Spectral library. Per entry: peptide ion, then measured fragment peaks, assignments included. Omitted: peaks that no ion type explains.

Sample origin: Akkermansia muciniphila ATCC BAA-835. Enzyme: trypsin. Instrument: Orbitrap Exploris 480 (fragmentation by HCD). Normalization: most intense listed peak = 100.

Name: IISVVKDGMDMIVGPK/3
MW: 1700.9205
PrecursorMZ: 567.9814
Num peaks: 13
129.102 54 y1-H2O
199.181 100 a2
227.175 24 b2
301.187 19 y3
595.801 32 y11^2
645.332 29 y12^2
738.384 74 y14^2
759.413 13 y7
794.923 19 y15^2
812.482 18 b8
947.469 24 y9
1062.496 58 y10
1190.589 22 y11
Match probability: 99%